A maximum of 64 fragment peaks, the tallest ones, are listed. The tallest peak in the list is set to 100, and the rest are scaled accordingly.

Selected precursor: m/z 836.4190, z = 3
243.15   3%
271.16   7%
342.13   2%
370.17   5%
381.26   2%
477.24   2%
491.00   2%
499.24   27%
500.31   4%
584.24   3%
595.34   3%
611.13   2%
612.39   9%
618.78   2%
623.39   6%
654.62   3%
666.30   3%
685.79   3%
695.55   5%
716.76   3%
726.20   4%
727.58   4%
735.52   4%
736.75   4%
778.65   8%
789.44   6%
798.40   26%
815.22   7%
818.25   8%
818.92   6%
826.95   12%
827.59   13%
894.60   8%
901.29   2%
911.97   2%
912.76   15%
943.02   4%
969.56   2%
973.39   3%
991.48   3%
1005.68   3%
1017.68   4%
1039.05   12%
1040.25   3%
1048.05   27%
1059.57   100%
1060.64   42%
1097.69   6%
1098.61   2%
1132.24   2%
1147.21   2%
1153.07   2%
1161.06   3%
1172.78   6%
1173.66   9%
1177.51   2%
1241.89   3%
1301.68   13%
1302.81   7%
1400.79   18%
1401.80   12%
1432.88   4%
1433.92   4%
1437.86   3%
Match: ITVVPSDSIPADQEGM[Oxidation]DIGPNTVK[Label:13C(6)15N(2)] (85%)
Formula: C100[13C]6H175N25[15N]2O40S
Matched intensity: 19%
Taxon: Staphylococcus aureus
Interpreted peaks: y6 at 623.39; y15++ at 798.40; y20++ at 1048.05; y21++ at 1097.69; y22++ at 1147.21; b9 at 912.76; b18++ at 943.02; y20-H2O++ at 1039.05

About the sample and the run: Sample: Staphylococcus aureus subsp. aureus str. Newman. Recorded for this sample: strain: Newman; material: cells; medium: chemically defined medium without methionine; treatment: methionine addition after methionine deprivation; dose: 10 mM methionine. The peptides result from digestion with trypsin. The fragment scans are low resolution (about ±0.5 m/z).